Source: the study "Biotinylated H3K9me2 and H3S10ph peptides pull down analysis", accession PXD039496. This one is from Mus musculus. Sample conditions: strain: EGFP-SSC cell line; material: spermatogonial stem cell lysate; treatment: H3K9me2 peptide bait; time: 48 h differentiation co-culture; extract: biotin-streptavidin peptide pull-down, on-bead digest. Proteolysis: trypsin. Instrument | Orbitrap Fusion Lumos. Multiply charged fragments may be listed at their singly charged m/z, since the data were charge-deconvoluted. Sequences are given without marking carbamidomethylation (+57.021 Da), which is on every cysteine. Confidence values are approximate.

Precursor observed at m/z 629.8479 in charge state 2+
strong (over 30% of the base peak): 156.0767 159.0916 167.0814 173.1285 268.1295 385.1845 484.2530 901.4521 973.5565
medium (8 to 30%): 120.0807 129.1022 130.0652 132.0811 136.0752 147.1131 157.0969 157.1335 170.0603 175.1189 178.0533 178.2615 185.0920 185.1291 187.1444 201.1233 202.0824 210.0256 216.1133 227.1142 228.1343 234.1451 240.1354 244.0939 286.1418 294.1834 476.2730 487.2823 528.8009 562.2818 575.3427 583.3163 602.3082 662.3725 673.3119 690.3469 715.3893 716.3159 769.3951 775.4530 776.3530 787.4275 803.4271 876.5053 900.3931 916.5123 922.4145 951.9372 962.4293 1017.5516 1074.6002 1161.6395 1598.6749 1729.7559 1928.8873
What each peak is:
147.1131 → y1 +K
234.1451 → y2 +S
476.2730 → y4 +LE
575.3427 → y5 +V
662.3725 → y6 +S
775.4530 → y7 +I
876.5053 → y8 +T
973.5565 → y9 +P
487.2823 → y9 2+
1074.6002 → y10 +T
1161.6395 → y11 +S
185.0920 → b2 +PS
286.1418 → b3 +T
129.1022 → y1-H2O
528.8009 → y10-H2O 2+
167.0814 → b2-H2O
268.1295 → b3-H2O
157.0969 → a2
Best match: PSTPTISVLESK (near certain, 99%)
PTMs: none
Elemental formula: C55H95N13O20
Monoisotopic mass: 1257.6816 Da
Mass error: -0.3 ppm
Share of listed intensity explained: 32%
Bond coverage: 10 of 11
Taxon: Mus musculus
Precursor neutral mass: 1257.681 Da
Order not shown by the fragments: L9-E10